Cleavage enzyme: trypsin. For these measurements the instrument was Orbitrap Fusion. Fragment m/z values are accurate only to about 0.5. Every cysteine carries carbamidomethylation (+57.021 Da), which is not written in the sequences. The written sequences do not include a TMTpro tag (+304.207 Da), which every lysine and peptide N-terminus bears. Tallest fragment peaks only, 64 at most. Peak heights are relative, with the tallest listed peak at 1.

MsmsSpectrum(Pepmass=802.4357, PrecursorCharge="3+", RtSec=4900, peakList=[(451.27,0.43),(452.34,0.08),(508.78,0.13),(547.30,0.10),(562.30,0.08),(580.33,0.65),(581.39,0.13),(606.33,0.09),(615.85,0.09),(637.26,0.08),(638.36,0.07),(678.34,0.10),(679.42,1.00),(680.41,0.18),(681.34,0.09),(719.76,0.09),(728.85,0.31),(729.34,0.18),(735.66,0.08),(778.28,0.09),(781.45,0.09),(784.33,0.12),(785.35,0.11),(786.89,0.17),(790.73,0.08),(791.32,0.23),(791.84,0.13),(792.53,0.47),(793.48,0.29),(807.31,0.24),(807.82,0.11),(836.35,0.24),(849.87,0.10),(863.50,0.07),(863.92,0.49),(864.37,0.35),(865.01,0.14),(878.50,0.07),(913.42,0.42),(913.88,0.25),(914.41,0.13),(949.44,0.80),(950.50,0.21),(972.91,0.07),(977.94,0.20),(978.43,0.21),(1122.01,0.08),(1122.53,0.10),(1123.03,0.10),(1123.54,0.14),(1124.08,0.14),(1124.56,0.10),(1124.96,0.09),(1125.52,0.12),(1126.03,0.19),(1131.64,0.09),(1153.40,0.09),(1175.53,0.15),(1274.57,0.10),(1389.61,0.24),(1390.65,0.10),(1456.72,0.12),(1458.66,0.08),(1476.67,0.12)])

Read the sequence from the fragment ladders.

The precursor at m/z 802.4357 with charge 3+ has a neutral mass of 2404.285 Da.

From a start of water plus a proton (19.018), the y ions read from the C-terminal end:
y1 451.27: +432.25 = K(+304.21)
y2 580.33: +129.06 = E
y3 679.42: +99.09 = V
y4 792.53: +113.11 = L/I
y 1131.64: +339.11 = a stretch of undetermined residues
y 1456.72: +325.08 = a stretch of undetermined residues
Delta mass, final y ion to intact peptide (MH+): 948.57 = a stretch of undetermined residues

b series, read from the N-terminus, beginning at a proton (1.007):
b2 547.30: +546.29 = maybe E + L/I, or N + Q, after taking off the terminal +304.21; order not shown
b4 836.35: +289.05 = maybe C(+57.02) + E; order not shown
b5 949.44: +113.09 = L/I
b7 1175.53: +226.09 = maybe E + P, or L/I + L/I; order not shown
b8 1274.57: +99.04 = V
b9 1389.61: +115.04 = D
b10 1476.67: +87.06 = S

Across the two ladders, b 1476.67 to the complement of y 792.53: 137.10 = H

That gives [546.29 Da][289.05 Da]L[226.09 Da]VDSHLVEK; these steps do not settle the rest. Any L could be I.

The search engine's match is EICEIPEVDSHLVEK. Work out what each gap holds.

[+304.2071]-EI weighs 546.334, for the gap of 546.29.
C[+57.0215]E weighs 289.073, for the gap of 289.05.
PE weighs 226.095, for the gap of 226.09.
Calculated mass 2404.281 Da; observed 2404.285 Da.

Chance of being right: 99%
Annotation: y3 (679.42), b5 (949.44), y2 (580.33), b12++ (863.92), y4 (792.53), y1 (451.27), b13++ (913.42), y10++ (728.85), y4 M+1 (793.48), b9 (1389.61), b11++ (807.31), b4 (836.35), b5 M+1 (950.50), b7 (1175.53), y2 M+1 (581.39), y6++ (508.78), y10 (1456.72), b10 (1476.67), b8 (1274.57), b9 M+1 (1390.65), b2 (547.30), y12++ (849.87), y8++ (615.85), y7 (1131.64), y2-H2O (562.30), y1 M+1 (452.34), b10-H2O (1458.66)